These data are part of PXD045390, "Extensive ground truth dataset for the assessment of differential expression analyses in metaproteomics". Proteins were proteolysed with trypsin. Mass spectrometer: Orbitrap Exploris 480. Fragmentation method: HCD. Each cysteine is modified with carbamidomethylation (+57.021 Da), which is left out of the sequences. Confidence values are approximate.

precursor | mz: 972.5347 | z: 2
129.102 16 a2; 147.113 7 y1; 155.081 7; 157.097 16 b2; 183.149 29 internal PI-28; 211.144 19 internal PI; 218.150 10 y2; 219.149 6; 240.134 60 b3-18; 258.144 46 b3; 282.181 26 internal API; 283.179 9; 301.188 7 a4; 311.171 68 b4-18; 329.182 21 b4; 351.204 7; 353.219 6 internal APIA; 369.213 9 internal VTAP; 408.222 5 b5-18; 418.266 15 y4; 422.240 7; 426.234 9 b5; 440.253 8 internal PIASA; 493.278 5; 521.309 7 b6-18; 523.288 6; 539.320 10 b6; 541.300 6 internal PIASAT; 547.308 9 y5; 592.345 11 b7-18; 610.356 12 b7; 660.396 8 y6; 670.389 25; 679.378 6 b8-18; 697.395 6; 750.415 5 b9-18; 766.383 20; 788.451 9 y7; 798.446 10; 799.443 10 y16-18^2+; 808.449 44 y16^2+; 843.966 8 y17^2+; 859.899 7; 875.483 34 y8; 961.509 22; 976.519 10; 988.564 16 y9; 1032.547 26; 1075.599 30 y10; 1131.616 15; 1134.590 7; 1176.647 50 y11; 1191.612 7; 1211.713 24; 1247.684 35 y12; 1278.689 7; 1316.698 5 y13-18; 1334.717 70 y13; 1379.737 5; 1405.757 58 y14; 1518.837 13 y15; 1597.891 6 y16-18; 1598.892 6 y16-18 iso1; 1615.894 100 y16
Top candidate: GVTAPIASATSLSQLESLAK
ID confidence: 99%
Other possibilities: none
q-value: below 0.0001
Neutral mass: 1943.055 Da
Order not shown by the fragments: G1-V2, S17-L18